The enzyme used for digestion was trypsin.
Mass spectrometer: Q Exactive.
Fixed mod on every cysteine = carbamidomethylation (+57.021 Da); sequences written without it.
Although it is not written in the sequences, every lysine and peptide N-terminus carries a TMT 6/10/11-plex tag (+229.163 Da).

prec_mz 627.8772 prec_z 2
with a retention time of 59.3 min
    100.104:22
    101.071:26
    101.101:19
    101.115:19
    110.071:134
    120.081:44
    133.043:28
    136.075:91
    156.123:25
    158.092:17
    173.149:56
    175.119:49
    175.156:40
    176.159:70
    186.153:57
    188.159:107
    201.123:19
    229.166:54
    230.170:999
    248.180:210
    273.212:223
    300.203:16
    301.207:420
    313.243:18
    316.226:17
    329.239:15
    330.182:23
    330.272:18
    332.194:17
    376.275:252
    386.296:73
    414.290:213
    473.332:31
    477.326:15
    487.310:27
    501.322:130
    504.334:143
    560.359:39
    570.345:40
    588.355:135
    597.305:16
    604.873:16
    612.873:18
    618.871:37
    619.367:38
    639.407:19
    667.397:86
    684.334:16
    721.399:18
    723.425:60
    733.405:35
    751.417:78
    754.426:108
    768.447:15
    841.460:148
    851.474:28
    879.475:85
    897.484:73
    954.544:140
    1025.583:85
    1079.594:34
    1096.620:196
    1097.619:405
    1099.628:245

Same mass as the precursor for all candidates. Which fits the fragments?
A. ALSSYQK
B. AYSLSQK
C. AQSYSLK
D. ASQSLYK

ALSSYQK, choice A.

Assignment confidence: confident, 99%
Assigned peaks:
ion	m/z
y1	376.275
y2	504.334
y3	667.397
y4	754.426
y5	841.460
y6	954.544
b1	301.207
b2	414.290
b3	501.322
b4	588.355
b5	751.417
b6	879.475
y2-NH3	487.310
b4-H2O	570.345
b5-H2O	733.405
a1	273.212
a2	386.296
a3	473.332
a4	560.359
a5	723.425
precursor-H2O++	618.871
precursor-NH3++	619.367
LS internal	201.123
imm. Q	101.071
imm. Y	136.075
cleaved tag	230.170